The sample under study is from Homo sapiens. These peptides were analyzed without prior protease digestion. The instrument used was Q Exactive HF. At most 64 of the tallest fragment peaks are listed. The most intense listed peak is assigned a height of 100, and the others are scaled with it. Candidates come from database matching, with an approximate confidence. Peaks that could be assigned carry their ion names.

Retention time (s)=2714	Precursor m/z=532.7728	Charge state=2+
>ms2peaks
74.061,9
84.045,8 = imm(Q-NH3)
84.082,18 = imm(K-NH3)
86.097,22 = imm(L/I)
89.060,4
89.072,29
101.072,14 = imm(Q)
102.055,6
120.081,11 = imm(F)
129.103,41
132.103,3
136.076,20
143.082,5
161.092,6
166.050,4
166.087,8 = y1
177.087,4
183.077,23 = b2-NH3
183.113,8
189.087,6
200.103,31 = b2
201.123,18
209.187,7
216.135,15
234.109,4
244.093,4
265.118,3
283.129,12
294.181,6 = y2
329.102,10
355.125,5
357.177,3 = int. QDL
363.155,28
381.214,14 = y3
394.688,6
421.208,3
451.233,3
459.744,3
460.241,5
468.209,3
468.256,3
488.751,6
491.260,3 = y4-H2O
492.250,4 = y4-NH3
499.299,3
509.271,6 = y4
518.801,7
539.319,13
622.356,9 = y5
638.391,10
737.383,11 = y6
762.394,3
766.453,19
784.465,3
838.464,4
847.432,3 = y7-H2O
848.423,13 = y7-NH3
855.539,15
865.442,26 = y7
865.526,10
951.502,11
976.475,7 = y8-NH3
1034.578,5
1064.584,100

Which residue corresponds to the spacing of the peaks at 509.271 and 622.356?
For a gap of 113.085, the match is leucine or isoleucine (L/I), with residue mass 113.084.

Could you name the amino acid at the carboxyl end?
Phenylalanine, symbol F.

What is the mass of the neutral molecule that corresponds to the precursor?
Computed: 1063.531 Da. Method: (m/z − 1.00728) × 2.

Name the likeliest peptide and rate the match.
AQQDLQSKF (almost certain, 99%)

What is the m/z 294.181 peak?
The signal at m/z 294.181 corresponds to y2, namely the last 2 residues (KF), charge 1+.

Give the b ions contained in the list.
b2.

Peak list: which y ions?
y1, y2, y3, y4, y5, y6 and y7.

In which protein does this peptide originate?
Kinectin (KTN1, Q86UP2), residues 514 to 522.